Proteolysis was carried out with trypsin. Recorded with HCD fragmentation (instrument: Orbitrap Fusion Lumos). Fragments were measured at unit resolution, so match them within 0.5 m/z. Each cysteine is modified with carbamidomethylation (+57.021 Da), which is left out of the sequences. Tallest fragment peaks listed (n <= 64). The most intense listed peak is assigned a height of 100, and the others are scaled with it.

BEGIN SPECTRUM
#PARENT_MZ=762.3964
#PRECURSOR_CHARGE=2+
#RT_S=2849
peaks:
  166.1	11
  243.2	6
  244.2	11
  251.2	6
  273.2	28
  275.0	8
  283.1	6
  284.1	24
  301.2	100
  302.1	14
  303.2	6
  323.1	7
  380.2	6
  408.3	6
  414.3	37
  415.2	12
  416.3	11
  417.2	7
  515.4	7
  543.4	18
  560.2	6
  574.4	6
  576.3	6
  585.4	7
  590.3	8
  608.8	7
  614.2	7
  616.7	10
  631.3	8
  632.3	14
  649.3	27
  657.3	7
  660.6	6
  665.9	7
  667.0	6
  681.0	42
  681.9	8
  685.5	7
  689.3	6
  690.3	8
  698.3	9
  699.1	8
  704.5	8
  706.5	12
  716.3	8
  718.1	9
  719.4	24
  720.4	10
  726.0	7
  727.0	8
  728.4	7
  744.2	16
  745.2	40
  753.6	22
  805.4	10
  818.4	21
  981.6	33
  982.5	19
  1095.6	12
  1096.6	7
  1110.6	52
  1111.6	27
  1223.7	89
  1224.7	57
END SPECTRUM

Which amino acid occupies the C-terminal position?
That is lysine (K).

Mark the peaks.
a2	273.2
b2-H2O	283.1
b2-NH3	284.1
b2	301.2
b3	414.3
b3 isotope	415.2
y3	416.3
a4	515.4
b4	543.4
y5	632.3
y11^2	681.0
b5	706.5
y6	719.4
y6 isotope	720.4
precursor-H2O^2	753.6
b6	805.4
y7	818.4
y8	981.6
y8 isotope	982.5
y9	1110.6
y9 isotope	1111.6
y10	1223.7
y10 isotope	1224.7

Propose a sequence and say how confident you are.
#1 YHLEYVSSELRK (prob. 99%)

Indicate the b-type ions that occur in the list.
b2, b3, b4, b5 and b6.